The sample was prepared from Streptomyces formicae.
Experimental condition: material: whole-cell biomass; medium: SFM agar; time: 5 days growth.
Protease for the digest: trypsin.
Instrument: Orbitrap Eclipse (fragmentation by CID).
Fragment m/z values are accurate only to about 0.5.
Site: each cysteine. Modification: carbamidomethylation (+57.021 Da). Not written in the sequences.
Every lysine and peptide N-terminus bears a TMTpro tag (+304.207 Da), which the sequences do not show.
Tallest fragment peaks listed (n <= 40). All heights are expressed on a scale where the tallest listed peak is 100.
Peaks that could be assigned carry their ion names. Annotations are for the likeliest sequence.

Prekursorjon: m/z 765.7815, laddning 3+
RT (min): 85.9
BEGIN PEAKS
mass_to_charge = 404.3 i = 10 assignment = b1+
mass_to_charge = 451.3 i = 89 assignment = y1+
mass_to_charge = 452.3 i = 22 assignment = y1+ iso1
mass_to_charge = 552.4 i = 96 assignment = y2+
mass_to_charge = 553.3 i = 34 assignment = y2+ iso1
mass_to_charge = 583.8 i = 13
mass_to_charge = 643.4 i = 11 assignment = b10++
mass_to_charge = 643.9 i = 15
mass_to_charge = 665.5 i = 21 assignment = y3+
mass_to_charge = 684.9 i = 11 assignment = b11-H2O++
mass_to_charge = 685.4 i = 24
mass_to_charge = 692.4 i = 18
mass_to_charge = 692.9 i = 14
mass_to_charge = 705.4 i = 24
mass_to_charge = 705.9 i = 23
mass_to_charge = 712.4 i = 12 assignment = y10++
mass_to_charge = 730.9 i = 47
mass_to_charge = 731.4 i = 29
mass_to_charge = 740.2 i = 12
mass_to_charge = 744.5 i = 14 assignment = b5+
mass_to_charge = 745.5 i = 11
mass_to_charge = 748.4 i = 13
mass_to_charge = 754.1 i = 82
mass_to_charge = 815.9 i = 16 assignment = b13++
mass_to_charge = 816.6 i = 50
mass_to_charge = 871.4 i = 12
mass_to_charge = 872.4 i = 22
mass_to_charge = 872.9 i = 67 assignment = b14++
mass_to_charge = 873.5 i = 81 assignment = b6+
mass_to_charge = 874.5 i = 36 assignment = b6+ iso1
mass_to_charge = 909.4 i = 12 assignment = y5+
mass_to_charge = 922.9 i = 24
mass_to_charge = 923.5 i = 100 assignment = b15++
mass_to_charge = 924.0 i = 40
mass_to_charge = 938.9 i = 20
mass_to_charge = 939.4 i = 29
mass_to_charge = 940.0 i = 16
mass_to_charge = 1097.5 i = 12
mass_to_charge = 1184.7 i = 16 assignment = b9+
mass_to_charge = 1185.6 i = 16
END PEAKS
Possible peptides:
* VGIGLEPTLTTDELTK (very strong)
Mods: only the fixed ones; Calculated monoisotopic mass: 2294.3230 Da; Matched intensity: 53%; Cleavages seen: 9 of 15; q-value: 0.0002; Protein: Uncharacterized protein (KY5_6373, A0A291QI48); Protein positions: 343-358; Taxon: Streptomyces formicae